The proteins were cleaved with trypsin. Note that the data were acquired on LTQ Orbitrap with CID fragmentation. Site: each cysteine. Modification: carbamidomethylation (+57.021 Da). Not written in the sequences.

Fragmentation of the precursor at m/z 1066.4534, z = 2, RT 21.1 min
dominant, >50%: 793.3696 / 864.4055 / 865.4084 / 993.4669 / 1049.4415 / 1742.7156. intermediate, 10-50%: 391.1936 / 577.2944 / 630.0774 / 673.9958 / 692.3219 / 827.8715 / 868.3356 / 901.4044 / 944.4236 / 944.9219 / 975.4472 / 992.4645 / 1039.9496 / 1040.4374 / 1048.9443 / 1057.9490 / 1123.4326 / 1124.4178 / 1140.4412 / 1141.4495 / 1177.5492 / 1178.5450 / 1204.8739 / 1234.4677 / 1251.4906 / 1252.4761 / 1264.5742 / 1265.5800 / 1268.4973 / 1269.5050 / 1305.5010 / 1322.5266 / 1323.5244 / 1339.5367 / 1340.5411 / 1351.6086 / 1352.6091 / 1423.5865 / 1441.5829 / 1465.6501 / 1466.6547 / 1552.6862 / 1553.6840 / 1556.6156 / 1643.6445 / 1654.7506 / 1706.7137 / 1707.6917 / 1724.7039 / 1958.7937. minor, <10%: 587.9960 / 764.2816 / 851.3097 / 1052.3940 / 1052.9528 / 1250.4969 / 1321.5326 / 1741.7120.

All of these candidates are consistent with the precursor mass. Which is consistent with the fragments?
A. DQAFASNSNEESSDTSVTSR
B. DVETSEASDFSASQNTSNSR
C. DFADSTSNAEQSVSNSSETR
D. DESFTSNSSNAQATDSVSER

Option D.

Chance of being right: 99%
Fragment assignments: y(3) = 391.1936; y(5) = 577.2944; y(6) = 692.3219; b(7)-NH3 = 764.2816; y(7) = 793.3696; b(8)-NH3 = 851.3097; y(8) = 864.4055; y(8) M+1 = 865.4084; b(8) = 868.3356; y(18) 2+ = 944.4236; y(9)-NH3 = 975.4472; y(9) = 992.4645; y(9) M+1 = 993.4669; parent-NH3 2+ = 1057.9490; b(11) = 1140.4412; y(11) = 1177.5492; b(12)-H2O = 1250.4969; y(12) = 1264.5742; y(12) M+1 = 1265.5800; b(12) = 1268.4973; b(13)-H2O = 1321.5326; b(13)-NH3 = 1322.5266; b(13) = 1339.5367; y(13) = 1351.6086; y(14) = 1465.6501; y(15) = 1552.6862; b(17)-NH3 = 1724.7039; b(17) = 1741.7120